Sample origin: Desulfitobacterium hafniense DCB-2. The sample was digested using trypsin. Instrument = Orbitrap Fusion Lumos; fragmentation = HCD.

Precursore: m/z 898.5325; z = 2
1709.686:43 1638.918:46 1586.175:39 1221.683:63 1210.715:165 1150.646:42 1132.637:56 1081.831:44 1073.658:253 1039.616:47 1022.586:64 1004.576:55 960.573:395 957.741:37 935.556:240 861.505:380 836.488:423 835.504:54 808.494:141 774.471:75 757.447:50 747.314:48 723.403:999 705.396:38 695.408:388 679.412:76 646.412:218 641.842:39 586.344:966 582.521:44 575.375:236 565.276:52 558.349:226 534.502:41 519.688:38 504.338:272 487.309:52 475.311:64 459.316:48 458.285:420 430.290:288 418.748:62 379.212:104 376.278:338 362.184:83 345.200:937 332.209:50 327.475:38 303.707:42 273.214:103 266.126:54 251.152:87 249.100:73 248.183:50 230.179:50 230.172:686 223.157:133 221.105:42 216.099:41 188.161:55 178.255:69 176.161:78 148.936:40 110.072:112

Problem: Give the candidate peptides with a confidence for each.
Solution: (tmt)-DIQHIVSQAAQK(tmt)
Confidence: very strong

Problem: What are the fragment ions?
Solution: b4 (723.403), b3 (586.344), b1 (345.200), cleaved tag (230.172), b5 (836.488), b2 (458.285), y7 (960.573), a4 (695.408), y6 (861.505), y1 (376.278), a2 (430.290), y2 (504.338), y8 (1073.658), b6 (935.556), y3 (575.375), a3 (558.349), y4 (646.412), y9 (1210.715), a5 (808.494), HI-CO internal (223.157), imm H (110.072), IQH internal (379.212), HI internal (251.152), y5 (774.471), b7 (1022.586), b9 (1221.683), b8-H2O (1132.637), b7-H2O (1004.576), QH internal (266.126), y2-NH3 (487.309), y5-NH3 (757.447), b8 (1150.646), SQ internal (216.099), b4-H2O (705.396)

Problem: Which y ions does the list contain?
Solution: y1, y2, y3, y4, y5, y6, y7, y8 and y9.

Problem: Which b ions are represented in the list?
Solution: b1, b2, b3, b4, b5, b6, b7, b8 and b9.